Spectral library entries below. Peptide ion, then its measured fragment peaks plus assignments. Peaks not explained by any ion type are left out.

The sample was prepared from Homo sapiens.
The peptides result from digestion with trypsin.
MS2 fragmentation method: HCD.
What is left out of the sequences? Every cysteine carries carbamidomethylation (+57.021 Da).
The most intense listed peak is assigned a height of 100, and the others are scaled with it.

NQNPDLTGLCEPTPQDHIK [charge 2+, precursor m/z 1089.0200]
226.083 17 b2-NH3
243.109 100 b2
251.151 8 int(HI)
357.153 45 b3
397.259 12 y3
737.393 61 y6
910.951 39 y16²⁺
935.486 73 y8
959.450 11 y17-NH3²⁺
967.972 33 y17²⁺
1046.533 11 y9-H2O
1064.553 13 y9
1080.507 17 prec-NH3²⁺
1224.572 55 y10
1394.676 63 y12
1495.724 42 y13
1820.883 42 y16
P(correct): 99%

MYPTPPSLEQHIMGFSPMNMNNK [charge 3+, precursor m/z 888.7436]
110.072 8 imm. H
136.076 11 imm. Y
171.113 32 int(PT-CO)
181.098 14 int(PT-H2O)
199.108 35 int(PT)
261.157 7 y2
267.117 100 a2
295.112 26 b2
375.200 7 y3
620.284 9 y5
652.332 11 int(PPSLEQ)
831.347 7 y7-NH3
848.377 42 y7
935.410 29 y8
989.455 8 y17²⁺
1037.981 23 y18²⁺
1078.001 14 y19-NH3²⁺
1086.510 87 y19²⁺
1139.498 30 y10
1177.042 7 y21-NH3²⁺
1185.562 18 y21²⁺
1270.539 37 y11
1383.620 7 y12
P(correct): 99%

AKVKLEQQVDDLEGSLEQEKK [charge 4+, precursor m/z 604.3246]
129.102 100 y1-H2O
147.113 11 y1
183.113 7 b2-NH3
200.140 29 b2
201.124 11 int(SL)
228.171 7 int(KV)
231.061 10 int(DD)
240.098 11 int(EQ-H2O)
243.134 12 int(LE)
258.108 11 int(EQ)
275.208 19 y2
299.208 7 b3
330.130 16 int(VDD)
344.146 8 int(DDL)
404.250 8 y3
459.748 12 y8²⁺
463.276 8 b8²⁺
514.298 7 y4-H2O
524.270 7 y9²⁺
532.309 15 y4
619.325 10 b11-NH3²⁺
627.838 31 b11²⁺
643.342 9 y5-H2O
661.350 32 y5
669.429 6 b6
695.837 11 y12²⁺
774.435 18 y6
797.488 14 b7
861.468 17 y7
900.480 9 y8-H2O
918.489 68 y8
925.547 9 b8
1029.519 11 y9-H2O
1047.531 24 y9
1390.672 7 y12
P(correct): 99%